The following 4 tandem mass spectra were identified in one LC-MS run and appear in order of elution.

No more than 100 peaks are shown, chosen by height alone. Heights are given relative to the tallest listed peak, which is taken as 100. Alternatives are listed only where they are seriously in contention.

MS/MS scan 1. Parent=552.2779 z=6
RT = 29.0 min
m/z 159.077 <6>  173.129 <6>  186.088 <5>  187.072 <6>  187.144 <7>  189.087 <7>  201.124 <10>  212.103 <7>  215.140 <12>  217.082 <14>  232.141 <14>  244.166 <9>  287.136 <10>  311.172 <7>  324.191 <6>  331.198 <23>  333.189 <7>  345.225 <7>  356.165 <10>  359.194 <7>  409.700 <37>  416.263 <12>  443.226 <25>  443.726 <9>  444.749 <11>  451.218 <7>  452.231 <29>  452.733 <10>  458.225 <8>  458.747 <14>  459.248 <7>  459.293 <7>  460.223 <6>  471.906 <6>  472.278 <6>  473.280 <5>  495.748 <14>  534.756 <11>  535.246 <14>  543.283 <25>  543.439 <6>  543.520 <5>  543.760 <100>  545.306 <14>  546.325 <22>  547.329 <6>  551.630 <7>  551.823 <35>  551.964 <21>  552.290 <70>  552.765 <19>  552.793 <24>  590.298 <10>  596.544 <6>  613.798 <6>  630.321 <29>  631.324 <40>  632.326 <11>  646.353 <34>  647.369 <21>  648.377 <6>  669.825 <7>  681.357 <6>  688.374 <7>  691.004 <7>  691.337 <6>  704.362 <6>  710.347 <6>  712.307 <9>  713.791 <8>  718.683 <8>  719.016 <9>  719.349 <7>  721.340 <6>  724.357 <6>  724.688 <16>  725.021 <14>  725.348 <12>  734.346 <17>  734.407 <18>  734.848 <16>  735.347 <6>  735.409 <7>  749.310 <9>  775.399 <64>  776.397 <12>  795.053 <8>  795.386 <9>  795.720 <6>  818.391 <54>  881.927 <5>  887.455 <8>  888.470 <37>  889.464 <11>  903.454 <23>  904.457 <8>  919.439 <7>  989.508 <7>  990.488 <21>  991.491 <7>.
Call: QTFTHNPLLQHNPNHPPNTPNSSSTSSKPK via the M+1 peak (confidence 85%)
Annotation:
  244.166 y2
  459.293 y4
  546.325 y5
  647.369 y6
  324.191 y6 2+
  734.407 y7
  359.194 y7-NH3 2+
  212.103 b2-H2O
  460.223 b4-H2O
  712.307 b6-NH3
  356.165 b6-H2O 2+
  881.927 b15-NH3 2+
  547.329 y5 isotope
  648.377 y6 isotope
  735.409 y7 isotope

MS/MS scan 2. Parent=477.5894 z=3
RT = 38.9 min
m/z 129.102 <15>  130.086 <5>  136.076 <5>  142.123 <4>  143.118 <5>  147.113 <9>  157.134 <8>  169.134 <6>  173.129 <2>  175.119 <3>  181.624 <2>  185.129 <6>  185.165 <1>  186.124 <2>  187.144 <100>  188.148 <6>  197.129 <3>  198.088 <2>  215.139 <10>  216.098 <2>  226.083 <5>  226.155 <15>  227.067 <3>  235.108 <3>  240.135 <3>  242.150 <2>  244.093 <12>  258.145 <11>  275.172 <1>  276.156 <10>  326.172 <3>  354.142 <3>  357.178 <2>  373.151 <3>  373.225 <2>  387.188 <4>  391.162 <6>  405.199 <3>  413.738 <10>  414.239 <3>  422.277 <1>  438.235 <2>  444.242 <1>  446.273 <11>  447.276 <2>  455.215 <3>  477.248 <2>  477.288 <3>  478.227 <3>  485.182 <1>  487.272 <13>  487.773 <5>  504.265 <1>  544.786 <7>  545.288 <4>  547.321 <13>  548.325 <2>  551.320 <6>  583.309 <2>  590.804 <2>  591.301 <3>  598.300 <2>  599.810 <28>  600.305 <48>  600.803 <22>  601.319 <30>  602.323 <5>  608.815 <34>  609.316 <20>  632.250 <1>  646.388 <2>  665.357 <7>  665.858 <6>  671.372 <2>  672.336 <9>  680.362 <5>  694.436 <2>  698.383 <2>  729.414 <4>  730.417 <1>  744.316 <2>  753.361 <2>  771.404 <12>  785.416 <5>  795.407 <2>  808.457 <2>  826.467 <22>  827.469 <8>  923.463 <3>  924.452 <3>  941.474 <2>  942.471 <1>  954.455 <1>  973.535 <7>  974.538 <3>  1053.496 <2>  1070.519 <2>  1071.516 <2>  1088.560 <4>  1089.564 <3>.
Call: TIQDFPKPVEEK (confidence 99%)
Annotation:
  147.113 y1
  276.156 y2
  405.199 y3
  504.265 y4
  601.319 y5
  729.414 y6
  826.467 y7
  413.738 y7 2+
  973.535 y8
  487.272 y8 2+
  1088.560 y9
  544.786 y9 2+
  608.815 y10 2+
  665.357 y11 2+
  215.139 b2
  129.102 y1-H2O
  130.086 y1-NH3
  258.145 y2-H2O
  387.188 y3-H2O
  583.309 y5-H2O
  808.457 y7-H2O
  599.810 y10-H2O 2+
  600.305 y10-NH3 2+
  197.129 b2-H2O
  326.172 b3-NH3
  187.144 a2
  216.098 QD-CO internal
  226.155 PK internal
  242.150 IQ internal
  244.093 QD internal
  357.178 IQD internal
  373.225 FPK internal
  391.162 QDF internal
  422.277 PKPV internal
  455.215 PVEE internal
  551.320 PKPVE internal
  680.362 PKPVEE internal
  188.148 a2 isotope
  414.239 y7 2+ isotope
  487.773 y8 2+ isotope
  545.288 y9 2+ isotope
  600.803 y10-NH3 2+ isotope
  602.323 y5 isotope
  609.316 y10 2+ isotope
  665.858 y11 2+ isotope
  730.417 y6 isotope
  827.469 y7 isotope
  974.538 y8 isotope
  1089.564 y9 isotope

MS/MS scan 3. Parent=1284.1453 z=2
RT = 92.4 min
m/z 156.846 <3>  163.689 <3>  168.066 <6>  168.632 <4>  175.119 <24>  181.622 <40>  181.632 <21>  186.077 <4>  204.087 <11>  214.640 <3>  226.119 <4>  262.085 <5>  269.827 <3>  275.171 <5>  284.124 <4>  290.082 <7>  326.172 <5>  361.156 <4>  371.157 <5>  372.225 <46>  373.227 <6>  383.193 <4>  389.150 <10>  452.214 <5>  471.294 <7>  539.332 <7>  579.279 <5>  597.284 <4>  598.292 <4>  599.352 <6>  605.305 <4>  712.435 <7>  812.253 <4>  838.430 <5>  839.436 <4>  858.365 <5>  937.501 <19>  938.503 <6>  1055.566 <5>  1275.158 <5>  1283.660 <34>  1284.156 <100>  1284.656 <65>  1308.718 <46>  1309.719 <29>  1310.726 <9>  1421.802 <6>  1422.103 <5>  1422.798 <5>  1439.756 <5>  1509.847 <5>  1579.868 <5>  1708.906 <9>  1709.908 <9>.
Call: C[+57.0215]EVSGPEVEASLPGVEVDIQVPGAK via the M+1 peak (confidence 99%)
Annotation:
  275.171 y3
  372.225 y4
  471.294 y5
  599.352 y6
  712.435 y7
  1055.566 y10
  1308.718 y13
  1421.802 y14
  1579.868 y16
  1708.906 y17
  290.082 b2
  389.150 b3
  858.365 b8
  262.085 a2
  361.156 a3
  226.119 PGA internal
  284.124 GPE internal
  326.172 PEV internal
  371.157 SGPE internal
  383.193 GPEV internal
  373.227 y4 isotope
  1309.719 y13 isotope
  1310.726 y13 2nd isotope
  1422.798 y14 isotope
  1709.908 y17 isotope

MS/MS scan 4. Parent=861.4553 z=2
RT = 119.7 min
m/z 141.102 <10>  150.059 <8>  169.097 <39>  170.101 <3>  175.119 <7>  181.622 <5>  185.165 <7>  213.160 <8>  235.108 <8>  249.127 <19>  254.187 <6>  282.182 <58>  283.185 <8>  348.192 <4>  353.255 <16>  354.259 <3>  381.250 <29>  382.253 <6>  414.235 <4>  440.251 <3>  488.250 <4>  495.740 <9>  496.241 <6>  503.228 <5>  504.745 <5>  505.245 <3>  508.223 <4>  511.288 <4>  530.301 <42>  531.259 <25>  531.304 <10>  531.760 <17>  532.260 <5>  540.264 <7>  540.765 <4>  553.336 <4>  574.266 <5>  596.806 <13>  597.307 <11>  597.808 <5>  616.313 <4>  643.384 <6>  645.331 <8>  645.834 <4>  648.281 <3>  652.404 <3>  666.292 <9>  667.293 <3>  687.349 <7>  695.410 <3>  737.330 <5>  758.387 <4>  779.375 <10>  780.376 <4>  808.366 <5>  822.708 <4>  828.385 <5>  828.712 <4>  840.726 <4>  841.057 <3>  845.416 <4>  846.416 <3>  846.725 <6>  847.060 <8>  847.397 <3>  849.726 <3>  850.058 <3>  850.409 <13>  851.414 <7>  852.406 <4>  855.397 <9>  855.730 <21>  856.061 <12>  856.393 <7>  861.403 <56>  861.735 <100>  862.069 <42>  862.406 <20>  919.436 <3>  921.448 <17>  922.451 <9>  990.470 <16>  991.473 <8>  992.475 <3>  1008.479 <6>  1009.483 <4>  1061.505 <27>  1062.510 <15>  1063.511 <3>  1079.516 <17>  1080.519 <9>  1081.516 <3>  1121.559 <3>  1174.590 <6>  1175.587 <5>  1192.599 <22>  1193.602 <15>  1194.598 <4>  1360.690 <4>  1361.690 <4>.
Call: YAIC[+57.0215]SALAASALPALVM (confidence 99%)
Annotation:
  150.059 y1
  249.127 y2
  530.301 y5
  643.384 y6
  235.108 b2
  348.192 b3
  508.223 b4
  666.292 b6
  779.375 b7
  850.409 b8
  921.448 b9
  1008.479 b10
  1079.516 b11
  1192.599 b12
  1360.690 b14
  648.281 b6-H2O
  990.470 b10-H2O
  1061.505 b11-H2O
  1174.590 b12-H2O
  282.182 ALP internal
  381.250 PALV internal
  283.185 ALP internal isotope
  382.253 PALV internal isotope
  531.304 y5 isotope
  667.293 b6 isotope
  780.376 b7 isotope
  851.414 b8 isotope
  922.451 b9 isotope
  991.473 b10-H2O isotope
  992.475 b10-H2O 2nd isotope
  1009.483 b10 isotope
  1062.510 b11-H2O isotope
  1063.511 b11-H2O 2nd isotope
  1080.519 b11 isotope
  1081.516 b11 2nd isotope
  1175.587 b12-H2O isotope
  1193.602 b12 isotope
  1194.598 b12 2nd isotope
  1361.690 b14 isotope

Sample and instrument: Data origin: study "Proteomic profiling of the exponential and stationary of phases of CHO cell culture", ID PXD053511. The sample derives from Cricetulus griseus. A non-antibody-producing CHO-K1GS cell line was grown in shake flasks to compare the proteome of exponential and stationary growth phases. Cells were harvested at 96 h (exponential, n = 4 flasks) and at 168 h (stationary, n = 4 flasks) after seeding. Recorded for this sample: strain: CHO-K1GS (non-antibody producing); material: cell pellet; medium: CD FortiCHO with 4 mM L-glutamine; treatment: cycloheximide before harvest; dose: 100 µg/ml for 5 min; time: 96 h (exponential phase). Digestion of the proteins employed trypsin. Spectra were recorded on Orbitrap Eclipse using HCD fragmentation.